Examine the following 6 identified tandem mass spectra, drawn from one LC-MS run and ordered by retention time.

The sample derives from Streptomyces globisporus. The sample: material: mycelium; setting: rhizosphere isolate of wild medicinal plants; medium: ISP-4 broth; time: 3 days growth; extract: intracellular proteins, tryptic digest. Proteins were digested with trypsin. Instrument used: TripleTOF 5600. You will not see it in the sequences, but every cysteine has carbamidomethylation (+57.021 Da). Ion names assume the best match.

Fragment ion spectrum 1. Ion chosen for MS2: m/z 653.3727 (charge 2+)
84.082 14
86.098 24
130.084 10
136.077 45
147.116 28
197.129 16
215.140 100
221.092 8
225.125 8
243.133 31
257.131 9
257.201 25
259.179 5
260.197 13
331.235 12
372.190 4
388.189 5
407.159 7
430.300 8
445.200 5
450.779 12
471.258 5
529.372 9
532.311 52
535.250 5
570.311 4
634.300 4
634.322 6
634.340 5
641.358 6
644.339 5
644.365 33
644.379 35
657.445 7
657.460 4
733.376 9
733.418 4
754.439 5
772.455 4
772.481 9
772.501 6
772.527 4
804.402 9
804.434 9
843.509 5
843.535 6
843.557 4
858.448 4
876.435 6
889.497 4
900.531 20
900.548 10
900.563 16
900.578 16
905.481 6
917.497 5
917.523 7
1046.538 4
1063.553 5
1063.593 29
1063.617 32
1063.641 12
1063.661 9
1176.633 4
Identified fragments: 260.197 is y2; 331.235 is y3; 430.300 is y4; 529.372 is y5; 657.460 is y6; 772.501 is y7; 843.535 is y8; 900.548 is y9; 450.779 is y9²⁺; 1063.617 is y10; 532.311 is y10²⁺; 243.133 is b2; 876.435 is b8; 1046.538 is b10; 130.084 is y1-NH3; 225.125 is b2-H2O; 388.189 is b3-H2O; 445.200 is b4-H2O; 858.448 is b8-H2O; 215.140 is a2; 644.365 is parent-H2O²⁺; 221.092 is int YG; 372.190 is int GADK; 407.159 is int YGAD; 84.082 is imm(K-NH3); 86.098 is imm(L/I); 136.077 is imm(Y)
Proposed peptide: EIYGADKVVALK
ID confidence: 0.99
Mods: none
Molecular formula: C60H100N14O18
Observed mass: 1304.731 Da

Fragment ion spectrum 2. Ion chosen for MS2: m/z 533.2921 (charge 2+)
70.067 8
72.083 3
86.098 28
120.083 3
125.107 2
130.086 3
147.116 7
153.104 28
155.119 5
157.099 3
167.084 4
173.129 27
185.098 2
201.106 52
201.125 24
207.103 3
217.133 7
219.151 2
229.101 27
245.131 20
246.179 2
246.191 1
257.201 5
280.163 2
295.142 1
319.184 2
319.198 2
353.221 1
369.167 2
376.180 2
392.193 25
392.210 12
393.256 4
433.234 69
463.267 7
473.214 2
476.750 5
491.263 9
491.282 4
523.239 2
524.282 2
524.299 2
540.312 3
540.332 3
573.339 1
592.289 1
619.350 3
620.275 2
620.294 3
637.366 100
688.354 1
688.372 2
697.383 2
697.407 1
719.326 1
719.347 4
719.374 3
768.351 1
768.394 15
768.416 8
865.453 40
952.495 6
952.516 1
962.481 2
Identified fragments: 246.179 is y2; 393.256 is y3; 540.312 is y4; 637.366 is y5; 319.184 is y5²⁺; 768.416 is y6; 865.453 is y7; 433.234 is y7²⁺; 952.495 is y8; 476.750 is y8²⁺; 201.125 is b2; 130.086 is y1-NH3; 280.163 is b3-H2O; 173.129 is a2; 524.282 is parent-H2O²⁺; 201.106 is int PM-CO; 229.101 is int PM; 295.142 is int FF; 392.193 is int PFF; 491.263 is int PFFV; 523.239 is int MPFF; 70.067 is imm(P); 72.083 is imm(V); 86.098 is imm(L/I); 120.083 is imm(F)
Proposed peptide: LSPMPFFVK
ID confidence: 0.99
Mods: none
Molecular formula: C53H80N10O11S
Observed mass: 1064.570 Da

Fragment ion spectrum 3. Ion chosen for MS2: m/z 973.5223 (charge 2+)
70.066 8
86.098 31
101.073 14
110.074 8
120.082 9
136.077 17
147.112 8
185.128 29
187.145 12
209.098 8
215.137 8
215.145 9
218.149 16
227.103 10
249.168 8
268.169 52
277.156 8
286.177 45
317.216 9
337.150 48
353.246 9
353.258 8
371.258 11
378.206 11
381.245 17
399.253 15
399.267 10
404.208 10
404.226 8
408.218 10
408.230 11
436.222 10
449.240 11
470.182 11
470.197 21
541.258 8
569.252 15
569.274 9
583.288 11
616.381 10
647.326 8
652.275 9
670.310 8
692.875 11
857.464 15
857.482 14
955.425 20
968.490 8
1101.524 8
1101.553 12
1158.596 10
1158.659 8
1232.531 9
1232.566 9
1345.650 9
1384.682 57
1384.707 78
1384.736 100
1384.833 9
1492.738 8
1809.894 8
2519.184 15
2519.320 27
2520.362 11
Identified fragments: 147.112 is y1; 218.149 is y2; 317.216 is y3; 1158.659 is y12; 1384.736 is y14; 692.875 is y14²⁺; 185.128 is b2; 286.177 is b3; 399.267 is b4; 268.169 is b3-H2O; 381.245 is b4-H2O; 378.206 is int TLY; 449.240 is int ATLY; 70.066 is imm(P); 86.098 is imm(L/I); 136.077 is imm(Y)
Proposed peptide: LATLYPEGGEVTVADLVAK
ID confidence: 0.90
Mods: none
Molecular formula: C88H144N20O29
Observed mass: 1945.030 Da

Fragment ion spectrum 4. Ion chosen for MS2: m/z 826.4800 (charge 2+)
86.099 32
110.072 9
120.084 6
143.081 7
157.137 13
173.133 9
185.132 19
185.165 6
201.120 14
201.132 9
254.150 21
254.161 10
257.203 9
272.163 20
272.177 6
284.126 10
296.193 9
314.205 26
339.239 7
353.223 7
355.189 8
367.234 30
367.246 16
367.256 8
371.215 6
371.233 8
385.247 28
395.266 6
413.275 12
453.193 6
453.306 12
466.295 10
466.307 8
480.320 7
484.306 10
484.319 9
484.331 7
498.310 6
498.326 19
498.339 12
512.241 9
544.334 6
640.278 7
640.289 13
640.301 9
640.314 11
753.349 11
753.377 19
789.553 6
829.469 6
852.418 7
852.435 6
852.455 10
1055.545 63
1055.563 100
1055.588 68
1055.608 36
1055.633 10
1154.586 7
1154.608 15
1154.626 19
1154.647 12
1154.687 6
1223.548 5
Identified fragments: 829.469 is y9; 1055.563 is y11; 1154.647 is y12; 185.132 is b2; 272.163 is b3; 385.247 is b4; 498.326 is b5; 254.150 is b3-H2O; 367.234 is b4-H2O; 480.320 is b5-H2O; 284.126 is int PEG; 413.275 is int SLLV; 512.241 is int PEGVE; 86.099 is imm(L/I)
Proposed peptide: AISLLVPEGVEGAIVGK
ID confidence: 0.90
Mods: none
Molecular formula: C75H130N18O23
Observed mass: 1650.945 Da

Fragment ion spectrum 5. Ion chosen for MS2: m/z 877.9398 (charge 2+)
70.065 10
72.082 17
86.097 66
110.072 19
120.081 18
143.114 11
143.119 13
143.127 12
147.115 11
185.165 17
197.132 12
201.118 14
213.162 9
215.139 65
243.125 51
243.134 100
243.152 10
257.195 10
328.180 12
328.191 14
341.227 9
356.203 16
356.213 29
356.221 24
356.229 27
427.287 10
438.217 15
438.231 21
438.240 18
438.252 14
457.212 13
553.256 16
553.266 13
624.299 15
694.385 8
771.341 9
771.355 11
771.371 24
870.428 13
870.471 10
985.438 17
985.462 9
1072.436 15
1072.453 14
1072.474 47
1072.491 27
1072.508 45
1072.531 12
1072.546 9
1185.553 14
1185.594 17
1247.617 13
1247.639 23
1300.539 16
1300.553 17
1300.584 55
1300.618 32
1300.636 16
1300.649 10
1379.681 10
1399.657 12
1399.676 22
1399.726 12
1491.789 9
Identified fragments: 147.115 is y1; 438.231 is y4; 553.266 is y5; 624.299 is y6; 771.371 is y7; 870.428 is y8; 985.462 is y9; 1072.491 is y10; 1185.594 is y11; 1300.618 is y12; 1399.676 is y13; 243.134 is b2; 356.221 is b3; 215.139 is a2; 72.082 is imm(V); 86.097 is imm(L/I); 120.081 is imm(F)
Proposed peptide: LELVDISDVFADSGFK
ID confidence: 0.99
Mods: none
Molecular formula: C80H123N17O27
Observed mass: 1753.865 Da

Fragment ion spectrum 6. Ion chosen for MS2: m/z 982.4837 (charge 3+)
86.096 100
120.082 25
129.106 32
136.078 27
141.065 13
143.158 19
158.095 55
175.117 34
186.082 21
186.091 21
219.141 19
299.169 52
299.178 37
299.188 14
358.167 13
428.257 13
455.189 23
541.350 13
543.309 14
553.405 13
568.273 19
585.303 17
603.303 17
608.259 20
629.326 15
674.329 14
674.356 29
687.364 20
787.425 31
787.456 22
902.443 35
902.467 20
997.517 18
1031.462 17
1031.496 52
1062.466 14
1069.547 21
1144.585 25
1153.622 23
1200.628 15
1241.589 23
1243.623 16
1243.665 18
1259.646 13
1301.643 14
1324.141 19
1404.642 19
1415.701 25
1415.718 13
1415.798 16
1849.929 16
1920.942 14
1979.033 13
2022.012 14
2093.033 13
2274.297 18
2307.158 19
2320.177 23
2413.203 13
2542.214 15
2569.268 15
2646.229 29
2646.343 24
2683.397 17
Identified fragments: 175.117 is y1; 603.303 is y5; 674.356 is y6; 787.425 is y7; 902.467 is y8; 1031.496 is y9; 1144.585 is y10; 1243.665 is y11; 1415.701 is y13; 2093.033 is y20; 1324.141 is y24²⁺; 186.091 is b2; 299.169 is b3; 585.303 is y5-H2O; 158.095 is a2; 86.096 is imm(L/I); 136.078 is imm(Y)
Proposed peptide: NAIYYLDELHAGAVGDVLEDLAAELDR
ID confidence: 0.90
Mods: none
Molecular formula: C130H201N33O45
Observed mass: 2944.429 Da